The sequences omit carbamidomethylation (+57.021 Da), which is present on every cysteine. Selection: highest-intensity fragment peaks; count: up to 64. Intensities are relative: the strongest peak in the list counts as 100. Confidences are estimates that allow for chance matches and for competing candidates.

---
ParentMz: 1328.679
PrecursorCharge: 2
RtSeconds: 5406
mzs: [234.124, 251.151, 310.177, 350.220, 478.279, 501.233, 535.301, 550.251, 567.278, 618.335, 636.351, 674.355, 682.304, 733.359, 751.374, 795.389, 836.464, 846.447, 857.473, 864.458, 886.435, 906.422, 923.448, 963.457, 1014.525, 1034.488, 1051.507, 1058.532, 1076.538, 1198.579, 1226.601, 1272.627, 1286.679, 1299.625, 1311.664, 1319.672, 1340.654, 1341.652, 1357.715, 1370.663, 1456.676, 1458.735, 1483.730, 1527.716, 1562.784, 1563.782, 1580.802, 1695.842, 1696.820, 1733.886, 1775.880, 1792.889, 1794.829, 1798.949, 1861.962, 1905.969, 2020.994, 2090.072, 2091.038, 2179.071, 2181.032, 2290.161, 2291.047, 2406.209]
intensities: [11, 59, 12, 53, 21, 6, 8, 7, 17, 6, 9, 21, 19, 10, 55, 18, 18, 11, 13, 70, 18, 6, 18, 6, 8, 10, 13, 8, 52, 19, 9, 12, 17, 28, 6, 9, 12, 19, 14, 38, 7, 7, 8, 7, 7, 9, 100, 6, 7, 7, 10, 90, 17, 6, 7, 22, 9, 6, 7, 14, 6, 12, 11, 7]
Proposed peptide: IHVQGTDLPDPIATFQQLDQEYK
Probability: 0.99
PTMs: none; Calculated monoisotopic mass: 2655.3180 Da; Intensity explained: 79%; Cleavages seen: 19 of 22; Organism: Homo sapiens; Neutral mass: 2655.343 Da
What each peak is: [(1580.802, "y13"), (1792.889, "y15"), (864.458, "b8"), (251.151, "b2"), (751.374, "b7"), (350.220, "b3"), (1076.538, "b10"), (1370.663, "y11"), (1299.625, "y10"), (1905.969, "y16"), (478.279, "b4"), (682.304, "y5"), (1198.579, "y9"), (923.448, "y7"), (836.464, "a8"), (795.389, "y6"), (1286.679, "b12"), (567.278, "y4"), (2179.071, "y19"), (1357.715, "b13"), (1051.507, "y8"), (310.177, "y2"), (846.447, "b8-H2O"), (1034.488, "y8-NH3"), (733.359, "b7-H2O"), (1319.672, "parent-H2O++"), (636.351, "b6"), (1563.782, "y13-NH3"), (2020.994, "y17"), (1483.730, "y12"), (1058.532, "b10-H2O"), (535.301, "b5"), (1861.962, "b17"), (1733.886, "b16"), (1562.784, "y13-H2O"), (550.251, "y4-NH3"), (2406.209, "y21"), (906.422, "y7-NH3"), (1695.842, "y14"), (618.335, "b6-H2O"), (2090.072, "b19")]

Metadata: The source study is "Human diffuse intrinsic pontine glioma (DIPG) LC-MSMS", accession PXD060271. Organism(s): Homo sapiens. Conditions of this sample: material: cells; extract: anti-Flag immunoprecipitation. Peptides were produced with trypsin as the protease. The fragmentation method was HCD, and the measurements were made on Q Exactive HF.